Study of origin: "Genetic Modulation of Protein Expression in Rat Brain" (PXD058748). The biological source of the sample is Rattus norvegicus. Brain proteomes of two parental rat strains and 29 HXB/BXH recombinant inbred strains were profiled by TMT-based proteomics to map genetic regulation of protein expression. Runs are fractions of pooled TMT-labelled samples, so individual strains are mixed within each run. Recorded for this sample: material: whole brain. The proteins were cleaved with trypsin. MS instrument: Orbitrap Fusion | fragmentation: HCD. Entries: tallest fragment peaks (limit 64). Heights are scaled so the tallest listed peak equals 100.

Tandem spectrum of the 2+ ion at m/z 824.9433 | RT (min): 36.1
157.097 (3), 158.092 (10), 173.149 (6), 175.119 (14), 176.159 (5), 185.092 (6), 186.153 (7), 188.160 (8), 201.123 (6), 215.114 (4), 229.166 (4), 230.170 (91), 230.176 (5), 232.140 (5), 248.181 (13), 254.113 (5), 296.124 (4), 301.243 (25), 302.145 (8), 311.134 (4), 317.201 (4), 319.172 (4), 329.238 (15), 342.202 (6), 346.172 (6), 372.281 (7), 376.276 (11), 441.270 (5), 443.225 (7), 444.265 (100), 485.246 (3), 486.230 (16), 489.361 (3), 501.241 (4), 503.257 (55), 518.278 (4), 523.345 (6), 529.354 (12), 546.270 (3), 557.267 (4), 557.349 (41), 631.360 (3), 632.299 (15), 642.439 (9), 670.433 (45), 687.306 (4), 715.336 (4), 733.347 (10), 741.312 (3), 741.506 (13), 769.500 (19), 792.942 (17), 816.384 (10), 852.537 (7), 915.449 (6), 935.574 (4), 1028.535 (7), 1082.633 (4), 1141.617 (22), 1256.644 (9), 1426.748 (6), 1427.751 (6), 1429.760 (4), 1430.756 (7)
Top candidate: (+229.16)-VDILVM(+15.99)TEPSSGR
Assignment confidence: almost certain
Alternatives: n/a
Molecular formula: C67[13C]4H122N17[15N]O24S
Mass error: +1.0 ppm
Share of listed intensity explained: 79%
Protein: Membrane-associated phosphatidylinositol transfer protein 3 (Pitpnm3, M0RDK4)
Residues: 670-682
Fragment ions: int(PS-CO) (157.097), y1-NH3 (158.092), y1 (175.119), int(PS) (185.092), y2-NH3 (215.114), whole tag (230.170), y2 (232.140), a1 (301.243), y3-NH3 (302.145), y3 (319.172), b1 (329.238), int(DIL) (342.202), int(DILV) (441.270), b2 (444.265), y5-H2O (485.246), y5-NH3 (486.230), y5 (503.257), a3 (529.354), b3 (557.349), y6 (632.299), a4 (642.439), b4 (670.433), y7-H2O (715.336), y7 (733.347), a5 (741.506), b5 (769.500), precursor-CH4SO 2+ (792.942), y8-CH4SO (816.384), b6-CH4SO (852.537), y9-CH4SO (915.449), y10-CH4SO (1028.535), b8-CH4SO (1082.633), y11-CH4SO (1141.617), y12-CH4SO (1256.644)